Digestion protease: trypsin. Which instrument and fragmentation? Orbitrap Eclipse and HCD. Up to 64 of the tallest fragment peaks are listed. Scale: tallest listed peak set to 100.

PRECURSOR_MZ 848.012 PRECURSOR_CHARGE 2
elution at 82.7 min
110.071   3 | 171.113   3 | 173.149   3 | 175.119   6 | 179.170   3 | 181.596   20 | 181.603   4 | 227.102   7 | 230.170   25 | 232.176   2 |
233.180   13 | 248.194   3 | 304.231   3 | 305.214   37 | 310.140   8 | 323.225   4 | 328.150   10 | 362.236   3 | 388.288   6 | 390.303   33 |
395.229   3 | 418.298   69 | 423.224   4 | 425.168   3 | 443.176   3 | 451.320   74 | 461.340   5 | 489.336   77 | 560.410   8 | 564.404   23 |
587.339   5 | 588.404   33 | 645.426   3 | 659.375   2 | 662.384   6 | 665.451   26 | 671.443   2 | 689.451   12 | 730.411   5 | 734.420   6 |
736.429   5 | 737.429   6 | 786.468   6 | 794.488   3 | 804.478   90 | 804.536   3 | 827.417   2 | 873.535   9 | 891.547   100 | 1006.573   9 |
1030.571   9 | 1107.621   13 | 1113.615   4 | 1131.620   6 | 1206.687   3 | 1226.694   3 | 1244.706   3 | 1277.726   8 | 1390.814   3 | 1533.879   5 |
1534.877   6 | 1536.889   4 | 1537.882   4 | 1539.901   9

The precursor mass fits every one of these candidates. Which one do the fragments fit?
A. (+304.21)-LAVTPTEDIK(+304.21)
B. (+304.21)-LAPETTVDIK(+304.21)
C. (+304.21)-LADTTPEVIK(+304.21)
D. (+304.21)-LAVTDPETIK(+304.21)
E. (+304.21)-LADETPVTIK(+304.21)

It's D: (+304.21)-LAVTDPETIK(+304.21).

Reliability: 99%
Ion assignments: y(1) 451.320, y(2) 564.404, y(3) 665.451, y(4) 794.488, y(5) 891.547, y(6) 1006.573, y(7) 1107.621, y(8) 1206.687, y(9) 1277.726, b(1) 418.298, b(2) 489.336, b(3) 588.404, b(4) 689.451, b(5) 804.478, b(7) 1030.571, b(8) 1131.620, b(9) 1244.706, y(5)-H2O 873.535, b(4)-H2O 671.443, b(5)-H2O 786.468, b(8)-H2O 1113.615, b(9)-H2O 1226.694, a(1) 390.303, a(2) 461.340, a(3) 560.410, int. AV 171.113, int. PE 227.102, int. PET-H2O 310.140, int. PET 328.150, int. TDPE 443.176, whole tag 305.214